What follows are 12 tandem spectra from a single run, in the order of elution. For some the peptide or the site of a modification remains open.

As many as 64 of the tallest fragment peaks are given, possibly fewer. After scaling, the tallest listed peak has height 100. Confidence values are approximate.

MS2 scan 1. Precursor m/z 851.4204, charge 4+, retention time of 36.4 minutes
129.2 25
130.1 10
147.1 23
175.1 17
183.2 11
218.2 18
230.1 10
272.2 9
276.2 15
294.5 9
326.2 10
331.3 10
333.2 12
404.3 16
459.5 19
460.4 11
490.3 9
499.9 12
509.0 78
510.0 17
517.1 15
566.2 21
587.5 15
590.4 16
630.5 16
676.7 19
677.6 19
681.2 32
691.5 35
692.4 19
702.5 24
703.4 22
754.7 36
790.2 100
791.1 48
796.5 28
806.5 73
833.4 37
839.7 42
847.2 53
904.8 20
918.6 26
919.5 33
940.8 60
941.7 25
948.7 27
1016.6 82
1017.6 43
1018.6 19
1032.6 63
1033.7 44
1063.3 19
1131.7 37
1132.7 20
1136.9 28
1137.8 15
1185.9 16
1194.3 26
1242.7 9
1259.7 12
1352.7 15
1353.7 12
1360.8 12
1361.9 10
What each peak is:
y1 +R: 175.1
y7: 918.6
y8 +N: 1032.6
y8^2: 517.1
y10 +NL: 1259.7
y10^2: 630.5
y18^2: 1136.9
b7: 790.2
b20^2: 1185.9
b18-H2O^2 or y26^3: 1063.3
b7+i: 791.1
y8+i: 1033.7
Candidates:
#1 TNEDQSDQLVWRTEVVKNNLNPSWEPFR with an M+1 precursor [65%]
Precursor neutral mass: 3401.652 Da (M+1 peak)

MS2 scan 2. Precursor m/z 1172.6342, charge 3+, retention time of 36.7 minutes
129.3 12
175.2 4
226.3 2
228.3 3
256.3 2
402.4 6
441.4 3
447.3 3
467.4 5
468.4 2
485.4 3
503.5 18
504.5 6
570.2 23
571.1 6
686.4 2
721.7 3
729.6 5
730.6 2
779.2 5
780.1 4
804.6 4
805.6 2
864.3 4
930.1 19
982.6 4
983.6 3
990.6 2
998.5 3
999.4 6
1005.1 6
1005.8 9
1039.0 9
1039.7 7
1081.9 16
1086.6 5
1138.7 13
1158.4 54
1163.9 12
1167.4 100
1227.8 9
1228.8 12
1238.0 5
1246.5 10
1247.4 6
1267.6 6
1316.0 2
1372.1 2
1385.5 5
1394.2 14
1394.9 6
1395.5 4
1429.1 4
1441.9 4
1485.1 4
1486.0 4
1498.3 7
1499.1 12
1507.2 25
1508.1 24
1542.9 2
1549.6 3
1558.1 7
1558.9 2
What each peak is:
y9: 982.6
y10 +R: 1138.7
y10^2: 570.2
y13 +STD: 1441.9
y13^2: 721.7
y14 +T: 1542.9
y18^2: 998.5
y23^2: 1246.5
y26^2 +PVV: 1394.2
y28^2 +PE: 1507.2
y28^3: 1005.1
y29^3 +T: 1039.0
b4: 402.4
b5 +T: 503.5
b7 +PE: 729.6
b24^2: 1267.6
b25^2 +P: 1316.0
b3-H2O: 256.3
b5-H2O: 485.4
b5+i: 504.5
b7+i: 730.6
y9+i: 983.6
Candidates:
#1 SSVKTPEPVVPTAPELRPSTSTDRPVTPKPTSR with an M+1 precursor [90%]
Modified residues: none; Molecular formula: C152H256N44O51; Cleavages seen: 10 of 32; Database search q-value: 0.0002; Precursor neutral mass: 3514.881 Da (M+1 peak)

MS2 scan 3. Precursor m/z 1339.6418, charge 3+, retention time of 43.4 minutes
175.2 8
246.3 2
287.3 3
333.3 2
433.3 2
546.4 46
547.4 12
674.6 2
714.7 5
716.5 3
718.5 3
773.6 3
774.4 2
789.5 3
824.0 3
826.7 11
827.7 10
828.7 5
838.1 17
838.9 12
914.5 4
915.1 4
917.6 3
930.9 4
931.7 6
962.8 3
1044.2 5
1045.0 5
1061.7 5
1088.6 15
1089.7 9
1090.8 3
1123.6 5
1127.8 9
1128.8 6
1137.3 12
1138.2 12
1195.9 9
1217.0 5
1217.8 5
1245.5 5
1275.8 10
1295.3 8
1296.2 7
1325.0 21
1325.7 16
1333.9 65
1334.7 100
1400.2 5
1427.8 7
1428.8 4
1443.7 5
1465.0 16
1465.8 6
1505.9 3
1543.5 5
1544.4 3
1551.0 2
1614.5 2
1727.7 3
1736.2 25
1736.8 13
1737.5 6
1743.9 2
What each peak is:
y1 +R: 175.2
y2 +A: 246.3
y3 +S: 333.3
y8: 718.5
y9 +A: 789.5
y10 +Q: 917.6
y12 +GN: 1088.6
y15 +PIE: 1427.8
y18 +TNT: 1743.9
y31^2: 1543.5
b3 +FRE: 433.3
b5 +IQ: 674.6
b7 +QE: 931.7
b11: 1275.8
b12^2 +R: 716.5
b13^2 +N: 773.6
b14^2 +E: 838.1
b18^2: 1044.2
b20^2 +GE: 1137.3
b23^2 +TNT: 1295.3
b26^2 +PIE: 1465.0
b2-NH3: 287.3
b24-H2O^2: 1334.7
y6 or b4: 546.4
y34^2 or b32^2: 1736.2
y12+i: 1089.7
y15+i: 1428.8
Candidates:
#1 FREIQQELSSGRNEGQLNGETNTPIEGNQAGDAAASAR with an M+1 precursor [45%]
#2 FREIQQELSSGRNEGQLN[+0.9840]GETNTPIEGNQAGDAAASAR [20%]
#3 FREIQQELSSGRNEGQ[+0.9840]LNGETNTPIEGNQAGDAAASAR [10%]
#4 FREIQQELSSGRN[+0.9840]EGQLNGETNTPIEGNQAGDAAASAR [10%]
Precursor neutral mass: 4015.904 Da (M+1 peak)

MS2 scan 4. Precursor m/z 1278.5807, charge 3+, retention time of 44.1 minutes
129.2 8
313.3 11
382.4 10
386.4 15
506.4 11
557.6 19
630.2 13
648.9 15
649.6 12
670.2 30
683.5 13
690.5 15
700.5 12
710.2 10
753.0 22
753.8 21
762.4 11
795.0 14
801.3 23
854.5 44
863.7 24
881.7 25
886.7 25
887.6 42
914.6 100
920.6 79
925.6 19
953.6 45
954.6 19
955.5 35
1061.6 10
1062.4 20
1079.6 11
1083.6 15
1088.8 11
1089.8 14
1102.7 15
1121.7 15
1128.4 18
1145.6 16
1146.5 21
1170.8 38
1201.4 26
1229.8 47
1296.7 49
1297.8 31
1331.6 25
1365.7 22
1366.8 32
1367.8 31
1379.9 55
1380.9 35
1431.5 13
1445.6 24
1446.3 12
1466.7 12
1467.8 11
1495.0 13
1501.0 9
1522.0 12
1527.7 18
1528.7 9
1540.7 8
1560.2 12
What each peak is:
y3 +PNR: 386.4
y7: 854.5
y8 +T: 955.5
y9 +Q: 1083.6
y12 +PQA: 1379.9
y12^2: 690.5
y13 +S: 1466.7
b8: 953.6
b12: 1365.7
b12^2: 683.5
b18^2: 1102.7
b23-H2O^2: 1366.8
a1: 129.2
a3: 313.3
b8+i: 954.6
y12+i: 1380.9
y13+i: 1467.8
Candidates:
#1 RSPSSQYFPSNNYQQQQYYSPQAQTPDQQPNR with an M+1 precursor [50%]
#2 RSPSSQYFPSNNYQ[+0.9840]QQQYYSPQAQTPDQQPNR [10%]
#3 RSPSSQYFPSNNYQQQQ[+0.9840]YYSPQAQTPDQQPNR [10%]
#4 RSPSSQYFPSNNYQQQ[+0.9840]QYYSPQAQTPDQQPNR [10%]
Precursor neutral mass: 3832.720 Da (M+1 peak)

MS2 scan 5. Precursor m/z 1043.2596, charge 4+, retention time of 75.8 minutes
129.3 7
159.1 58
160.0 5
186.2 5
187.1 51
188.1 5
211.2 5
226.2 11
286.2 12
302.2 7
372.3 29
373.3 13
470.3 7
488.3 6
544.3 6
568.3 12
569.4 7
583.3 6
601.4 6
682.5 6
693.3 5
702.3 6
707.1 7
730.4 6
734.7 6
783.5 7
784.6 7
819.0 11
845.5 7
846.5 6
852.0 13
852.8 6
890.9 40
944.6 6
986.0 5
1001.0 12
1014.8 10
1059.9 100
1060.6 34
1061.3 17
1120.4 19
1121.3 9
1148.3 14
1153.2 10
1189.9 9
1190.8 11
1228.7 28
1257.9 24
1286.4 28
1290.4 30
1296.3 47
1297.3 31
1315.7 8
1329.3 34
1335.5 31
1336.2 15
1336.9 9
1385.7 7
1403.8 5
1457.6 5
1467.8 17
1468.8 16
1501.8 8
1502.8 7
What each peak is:
y3 +PKK: 372.3
y5 +PV: 568.3
y6 +N: 682.5
y7 +T: 783.5
y13: 1467.8
y19^2: 1059.9
y24^2: 1335.5
y33^3: 1190.8
b2 +SV: 187.1
b3 +V: 286.2
b5 +SD: 488.3
b6 +L: 601.4
b7 +E: 730.4
b13: 1315.7
b15 +SV: 1501.8
b5-H2O: 470.3
b6-H2O: 583.3
b14-NH3: 1385.7
a2: 159.1
y24-H3PO4^2 or y23^2: 1286.4
y25-H3PO4^2 or b38-H2O^3: 1336.2
y13+i: 1468.8
b15+i: 1502.8
Candidates:
#1 SVVSDLEADDVKGSVPLSSS[+79.9663]PPATHFPDETEITNPVPKK [50%]
#2 SVVSDLEADDVKGSVPLS[+79.9663]SSPPATHFPDETEITNPVPKK [15%]
#3 SVVSDLEADDVKGSVPLSS[+79.9663]SPPATHFPDETEITNPVPKK [10%]
Precursor neutral mass: 4169.009 Da

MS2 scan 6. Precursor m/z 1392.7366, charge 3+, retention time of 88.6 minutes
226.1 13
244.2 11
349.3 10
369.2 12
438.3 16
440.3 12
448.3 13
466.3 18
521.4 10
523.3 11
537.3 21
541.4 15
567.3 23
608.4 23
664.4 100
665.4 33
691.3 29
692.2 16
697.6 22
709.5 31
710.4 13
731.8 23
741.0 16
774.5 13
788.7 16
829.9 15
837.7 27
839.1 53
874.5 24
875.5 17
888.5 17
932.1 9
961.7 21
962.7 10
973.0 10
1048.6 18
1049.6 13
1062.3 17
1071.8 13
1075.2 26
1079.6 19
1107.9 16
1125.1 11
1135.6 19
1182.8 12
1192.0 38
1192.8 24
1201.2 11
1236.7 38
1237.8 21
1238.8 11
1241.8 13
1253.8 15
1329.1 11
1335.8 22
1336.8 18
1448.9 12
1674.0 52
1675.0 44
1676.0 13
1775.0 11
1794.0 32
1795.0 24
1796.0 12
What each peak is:
y2 +PK: 244.2
y5 +PPE: 567.3
y6 +P: 664.4
y8 +PL: 874.5
y9 +S: 961.7
y10 +S: 1048.6
y11 +S: 1135.6
y12 +T: 1236.7
y13 +V: 1335.8
y14 +L: 1448.9
y16 +PQ: 1674.0
y16^2: 837.7
y17 +T: 1775.0
y22^2: 1107.9
y24^2 +PA: 1192.0
b9: 1079.6
b12^2 +SNL: 697.6
b13^2 +S: 741.0
b16 +LTV: 1794.0
b23^2: 1201.2
y2-H2O: 226.1
y24-H2O^2: 1182.8
b15-H2O^2: 839.1
b20-H2O^2: 1071.8
y6+i: 665.4
y8+i: 875.5
y9+i: 962.7
y10+i: 1049.6
y12+i: 1237.8
y13+i: 1336.8
y16+i: 1675.0
b16+i: 1795.0
Candidates:
#1 EVEQPRPQDSNLSLTVPAPTVAATPQLVTSSSPLPPPEPK with an M+1 precursor [90%]
Modified residues: none; Molecular formula: C184H300N48O62; Cleavages seen: 17 of 39; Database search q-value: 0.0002; Precursor neutral mass: 4175.188 Da (M+1 peak)

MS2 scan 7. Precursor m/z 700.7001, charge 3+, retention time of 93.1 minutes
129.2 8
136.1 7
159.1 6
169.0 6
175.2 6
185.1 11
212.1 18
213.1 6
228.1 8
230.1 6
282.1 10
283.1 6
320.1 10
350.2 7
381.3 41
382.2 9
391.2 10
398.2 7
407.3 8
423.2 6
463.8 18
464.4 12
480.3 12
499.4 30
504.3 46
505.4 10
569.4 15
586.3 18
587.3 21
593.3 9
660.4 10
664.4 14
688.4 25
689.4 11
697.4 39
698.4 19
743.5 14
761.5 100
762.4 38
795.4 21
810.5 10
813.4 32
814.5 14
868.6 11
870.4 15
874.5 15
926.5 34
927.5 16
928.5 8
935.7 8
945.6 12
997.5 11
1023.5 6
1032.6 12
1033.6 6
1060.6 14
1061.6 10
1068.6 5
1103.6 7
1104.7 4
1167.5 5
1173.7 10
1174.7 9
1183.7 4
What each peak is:
y3 +M[+15.9949]SK: 381.3
y4 +V: 480.3
y5 +L: 593.3
y6 +A: 664.4
y7 +P: 761.5
y8 +L: 874.5
y9 +A: 945.6
y10 +S: 1032.6
y11 +A: 1103.6
b2 +RY: 320.1
b3 +A: 391.2
b4 +I: 504.3
b7 +C[+47.9847]SA: 813.4
b7^2: 407.3
b8 +L: 926.5
b8^2: 463.8
b9 +A: 997.5
b9^2: 499.4
b10 +A: 1068.6
y7-H2O: 743.5
b7-H2O: 795.4
b11-H2O^2: 569.4
imm Y: 136.1
y3+i: 382.2
b4+i: 505.4
y7+i: 762.4
b7+i: 814.5
b8+i: 927.5
y10+i: 1033.6
y11+i: 1104.7
Candidates:
#1 RYAIC[+47.9847]SALAASALPALVM[+15.9949]SK [85%]
Modified residues: trioxidation on C5 and oxidation on M18; Molecular formula: C90H154N24O29S2; Precursor error: +1.4 ppm; Cleavages seen: 14 of 19; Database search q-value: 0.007; Precursor neutral mass: 2099.078 Da

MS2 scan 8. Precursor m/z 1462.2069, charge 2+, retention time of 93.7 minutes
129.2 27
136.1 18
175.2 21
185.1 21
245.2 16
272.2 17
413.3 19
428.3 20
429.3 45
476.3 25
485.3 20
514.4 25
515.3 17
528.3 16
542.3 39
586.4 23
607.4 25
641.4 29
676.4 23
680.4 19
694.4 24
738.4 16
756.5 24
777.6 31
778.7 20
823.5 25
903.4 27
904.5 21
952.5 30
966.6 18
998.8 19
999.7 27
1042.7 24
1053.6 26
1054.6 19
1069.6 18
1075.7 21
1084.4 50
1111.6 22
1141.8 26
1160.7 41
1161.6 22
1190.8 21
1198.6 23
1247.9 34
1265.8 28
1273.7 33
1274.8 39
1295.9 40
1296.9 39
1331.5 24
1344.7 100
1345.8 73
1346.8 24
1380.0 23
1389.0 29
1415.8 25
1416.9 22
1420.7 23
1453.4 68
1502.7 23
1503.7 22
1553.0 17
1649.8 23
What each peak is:
y4: 476.3
y5 +M: 607.4
y6 +S: 694.4
y7 +E: 823.5
y8 +E: 952.5
y9 +T: 1053.6
y12 +PGH: 1344.7
y13 +A: 1415.8
y14 +S: 1502.7
y15 +F: 1649.8
y19^2: 1084.4
y20^2 +D: 1141.8
y22^2 +LV: 1247.9
b2 +AL: 185.1
b4 +ED: 429.3
b5 +L: 542.3
b6 +V: 641.4
b7 +D: 756.5
b8 +F: 903.4
b10 +KE: 1160.7
b11 +L: 1273.7
b12 +F: 1420.7
b23^2: 1274.8
b25^2 +ID: 1389.0
y1-H2O: 129.2
y2-NH3: 245.2
y6-H2O: 676.4
b7-H2O: 738.4
a5: 514.4
y9+i: 1054.6
b10+i: 1161.6
y12+i: 1345.8
y13+i: 1416.9
y14+i: 1503.7
Candidates:
#1 ALEDLVDFKELFSAPGHTEESMTIDK with an M+1 precursor [99%]
Modified residues: none; Molecular formula: C129H200N30O45S; Cleavages seen: 19 of 25; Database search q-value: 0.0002; Precursor neutral mass: 2922.399 Da (M+1 peak)

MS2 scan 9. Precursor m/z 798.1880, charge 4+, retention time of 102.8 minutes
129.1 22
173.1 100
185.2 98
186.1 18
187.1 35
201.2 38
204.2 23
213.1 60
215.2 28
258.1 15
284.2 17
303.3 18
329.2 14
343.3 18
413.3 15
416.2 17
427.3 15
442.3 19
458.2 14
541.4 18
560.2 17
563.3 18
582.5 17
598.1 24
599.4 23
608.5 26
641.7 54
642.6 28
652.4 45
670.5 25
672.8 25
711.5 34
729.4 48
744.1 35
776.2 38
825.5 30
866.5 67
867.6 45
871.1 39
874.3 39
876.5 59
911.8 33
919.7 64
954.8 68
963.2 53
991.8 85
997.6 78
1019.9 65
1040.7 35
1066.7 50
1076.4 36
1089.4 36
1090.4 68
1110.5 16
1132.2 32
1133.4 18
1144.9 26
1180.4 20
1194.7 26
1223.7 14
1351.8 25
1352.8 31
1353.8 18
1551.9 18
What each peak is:
y3 +APR: 343.3
y4 +V: 442.3
y5 +V: 541.4
y6 +E: 670.5
y8 +PV: 866.5
y10 +AE: 1066.7
y11 +K: 1194.7
y11^2: 598.1
y15^2: 776.2
y16^2 +W[+3.9949]: 871.1
y17^2 +P: 919.7
y18^2 +S: 963.2
y19^2 +L: 1019.9
y20^2 +I: 1076.4
y21^2 +H: 1144.9
y22^2 +A: 1180.4
y24^3 +FL: 874.3
y25^3 +L: 911.8
y26^3 +E: 954.8
y27^3 +Q: 997.6
y28^2 +L: 1551.9
b2 +SL: 201.2
b3 +Q: 329.2
b4 +E: 458.2
b7^2 +LFL: 416.2
b12: 1352.8
a2: 173.1
y8+i: 867.6
b12+i: 1353.8
Candidates:
#1 SLQELFLAHILSPW[+3.9949]GAEVKAEPVEVVAPR [90%]
Modified residues: oxidation to kynurenine on W14; Molecular formula: C147H233N37O42; Precursor error: -0.2 ppm; Cleavages seen: 20 of 28; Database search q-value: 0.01; Precursor neutral mass: 3188.723 Da

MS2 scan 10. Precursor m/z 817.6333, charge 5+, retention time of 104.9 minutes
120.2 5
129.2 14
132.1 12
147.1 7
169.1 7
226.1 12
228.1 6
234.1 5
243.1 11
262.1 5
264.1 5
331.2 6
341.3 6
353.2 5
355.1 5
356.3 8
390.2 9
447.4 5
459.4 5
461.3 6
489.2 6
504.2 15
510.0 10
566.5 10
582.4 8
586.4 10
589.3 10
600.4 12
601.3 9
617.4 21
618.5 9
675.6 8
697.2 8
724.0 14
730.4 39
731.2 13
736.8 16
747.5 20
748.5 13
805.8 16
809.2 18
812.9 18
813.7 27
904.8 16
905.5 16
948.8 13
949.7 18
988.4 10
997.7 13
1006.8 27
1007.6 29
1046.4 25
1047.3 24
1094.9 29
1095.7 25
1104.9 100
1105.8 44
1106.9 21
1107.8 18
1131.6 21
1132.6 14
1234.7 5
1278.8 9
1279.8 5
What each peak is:
y1 +K: 147.1
y5: 459.4
y8 +SSN: 747.5
y10 +LF: 1007.6
y12 +KV: 1234.7
y17^2: 904.8
y19^2 +SV: 997.7
y20^2 +P: 1046.4
y21^2 +P: 1094.9
b2 +NF: 262.1
b3 +Q: 390.2
b4 +N: 504.2
b5 +I: 617.4
y1-H2O: 129.2
a2: 234.1
y21^3 or y8-NH3: 730.4
p-H2O^5: 813.7
imm F: 120.2
b5+i: 618.5
Candidates:
#1 NFQNIFPPSATLHLSNIPPSVSEEDLKVLFSSNGGVVK with an M+2 precursor [85%]
Modified residues: none; Molecular formula: C185H289N47O57; Cleavages seen: 13 of 37; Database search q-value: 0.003; Precursor neutral mass: 4083.130 Da (M+2 peak)

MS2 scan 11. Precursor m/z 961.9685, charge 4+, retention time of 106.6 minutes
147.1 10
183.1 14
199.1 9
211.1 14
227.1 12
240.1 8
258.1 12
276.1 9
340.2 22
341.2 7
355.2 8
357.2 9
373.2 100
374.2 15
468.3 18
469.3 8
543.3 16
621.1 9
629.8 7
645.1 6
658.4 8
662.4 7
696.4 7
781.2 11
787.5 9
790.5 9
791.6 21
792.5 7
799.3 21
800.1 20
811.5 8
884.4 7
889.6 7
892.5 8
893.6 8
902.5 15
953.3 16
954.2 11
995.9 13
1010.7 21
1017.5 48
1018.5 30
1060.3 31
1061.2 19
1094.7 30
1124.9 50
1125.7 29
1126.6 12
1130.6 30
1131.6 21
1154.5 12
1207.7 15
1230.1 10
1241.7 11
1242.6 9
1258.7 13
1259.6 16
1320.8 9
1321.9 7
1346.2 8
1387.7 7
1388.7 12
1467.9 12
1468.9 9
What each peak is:
y1 +K: 147.1
y2 +E: 276.1
y3 +P: 373.2
y5 +GL: 543.3
y6 +D: 658.4
y7 +E: 787.5
y8 +D: 902.5
y9 +D: 1017.5
y10 +L: 1130.6
y11 +Q: 1258.7
y11^2: 629.8
y12 +E: 1387.7
y14^2 +PL: 799.3
y24^2: 1346.2
b5: 781.2
b8 +FLL: 1154.5
b17^2: 1060.3
b18^2 +E: 1124.9
b20^2 +PL: 1230.1
y2-H2O: 258.1
y3-H2O: 355.2
y8-H2O: 884.4
y11-NH3: 1241.7
a2 or y4-H2O: 468.3
b16^2 or y18-H2O^2: 1010.7
y3+i: 374.2
y9+i: 1018.5
y10+i: 1131.6
y11-NH3+i: 1242.6
Candidates:
#1 C[+305.0682]SEGVFLLTTTPRPVIVEPLEQLDDEDGLPEK [85%]
Modified residues: glutathionylation on C1; Molecular formula: C166H266N40O60S2; Precursor error: +0.4 ppm; Cleavages seen: 15 of 31; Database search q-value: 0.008; Precursor neutral mass: 3843.845 Da

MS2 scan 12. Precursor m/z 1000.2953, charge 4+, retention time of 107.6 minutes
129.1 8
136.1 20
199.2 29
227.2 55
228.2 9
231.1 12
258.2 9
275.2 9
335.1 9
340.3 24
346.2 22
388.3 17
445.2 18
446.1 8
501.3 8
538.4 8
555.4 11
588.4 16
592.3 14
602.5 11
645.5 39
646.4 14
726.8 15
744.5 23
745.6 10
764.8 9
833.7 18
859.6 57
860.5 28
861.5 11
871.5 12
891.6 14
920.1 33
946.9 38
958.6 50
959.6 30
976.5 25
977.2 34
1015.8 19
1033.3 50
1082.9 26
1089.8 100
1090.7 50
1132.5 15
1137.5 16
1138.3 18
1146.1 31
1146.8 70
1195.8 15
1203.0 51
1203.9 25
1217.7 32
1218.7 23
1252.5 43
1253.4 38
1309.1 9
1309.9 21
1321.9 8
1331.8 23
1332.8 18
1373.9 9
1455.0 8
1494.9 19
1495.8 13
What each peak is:
y2 +QK: 275.2
y3 +L: 388.3
y4 +L: 501.3
y5 +S: 588.4
y6 +G: 645.5
y7 +V: 744.5
y8 +D: 859.6
y9 +V: 958.6
y12 +GAM: 1217.7
y13 +N: 1331.8
y14 +Y: 1494.9
b2 +LL: 227.2
b3 +L: 340.3
b5 +PT: 538.4
b20^3: 726.8
b21^2 +L: 1146.1
b22^2 +I: 1203.0
b23^2 +V: 1252.5
b26^3 +YNG: 946.9
b27^2 +A: 1455.0
y2-NH3: 258.2
a2: 199.2
b20^2 or y10: 1089.8
imm Y: 136.1
y6+i: 646.4
y7+i: 745.6
y8+i: 860.5
y9+i: 959.6
y12+i: 1218.7
y13+i: 1332.8
y14+i: 1495.8
Candidates:
#1 LLLPTPTVKQESKDVEENVGLIVYNGAMVDVGSLLQK with an M+1 precursor [90%]
#2 LLLPTPTVKQESKDVEENVGLIVYN[+0.9840]GAMVDVGSLLQK [5%]
Modified residues: none; Molecular formula: C178H298N44O57S; Cleavages seen: 19 of 36; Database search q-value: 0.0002; Precursor neutral mass: 3997.152 Da (M+1 peak)

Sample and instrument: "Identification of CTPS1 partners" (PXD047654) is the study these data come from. The biological material was derived from Homo sapiens. Sample details: strain: HEK293T; material: cells; extract: GFP-Trap immunoprecipitate, on-bead tryptic digest. Enzyme: trypsin. Instrument: Orbitrap Fusion, HCD. The fragment scans are low resolution (about ±0.5 m/z).